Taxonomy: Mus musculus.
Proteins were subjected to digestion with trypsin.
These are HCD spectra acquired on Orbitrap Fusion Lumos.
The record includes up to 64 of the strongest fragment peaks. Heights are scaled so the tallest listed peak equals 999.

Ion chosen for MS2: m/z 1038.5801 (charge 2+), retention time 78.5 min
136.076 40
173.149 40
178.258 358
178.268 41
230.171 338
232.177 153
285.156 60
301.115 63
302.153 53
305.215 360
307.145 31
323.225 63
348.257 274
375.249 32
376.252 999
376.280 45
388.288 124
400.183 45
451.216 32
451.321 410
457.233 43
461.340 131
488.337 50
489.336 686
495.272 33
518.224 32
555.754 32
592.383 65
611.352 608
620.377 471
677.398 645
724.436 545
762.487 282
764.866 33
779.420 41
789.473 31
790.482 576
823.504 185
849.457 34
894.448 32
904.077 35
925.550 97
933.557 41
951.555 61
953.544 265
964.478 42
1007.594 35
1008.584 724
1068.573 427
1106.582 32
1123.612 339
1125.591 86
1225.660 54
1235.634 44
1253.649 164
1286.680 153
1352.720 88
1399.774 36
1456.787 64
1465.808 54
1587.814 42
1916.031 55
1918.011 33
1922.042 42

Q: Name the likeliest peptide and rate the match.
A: [TMTpro]-ALMGLYN[Deamidated]GQVLC[Carbamidomethyl]K[TMTpro] (firm)

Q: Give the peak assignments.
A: 136.076 -> imm Y, 285.156 -> internal-GQV, 301.115 -> internal-N[Deamidated]GQ, 302.153 -> internal-LMG, 305.215 -> whole tag, 348.257 -> a1, 376.252 -> b1, 400.183 -> internal-N[Deamidated]GQV, 451.321 -> y1, 461.340 -> a2, 489.336 -> b2, 592.383 -> a3, 611.352 -> y2, 620.377 -> b3, 677.398 -> b4, 724.436 -> y3, 762.487 -> a5, 790.482 -> b5, 823.504 -> y4, 925.550 -> a6, 951.555 -> y5, 953.544 -> b6, 1008.584 -> y6, 1068.573 -> b7, 1106.582 -> y7-NH3, 1123.612 -> y7, 1125.591 -> b8, 1225.660 -> a9, 1235.634 -> b9-H2O, 1253.649 -> b9, 1286.680 -> y8, 1352.720 -> b10, 1456.787 -> y10, 1465.808 -> b11, 1587.814 -> y11

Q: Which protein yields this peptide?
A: Trifunctional enzyme subunit alpha, mitochondrial (Hadha, Q8BMS1), residues 338 to 350.

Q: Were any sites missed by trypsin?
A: No missed sites.

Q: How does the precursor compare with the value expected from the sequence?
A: The theoretical m/z is 1038.5775, which gives an error of +2.5 ppm.

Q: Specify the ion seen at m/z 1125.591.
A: The ion observed at m/z 1125.591 is b8. It represents the first 8 residues (ALMGLYNG), charge 1+.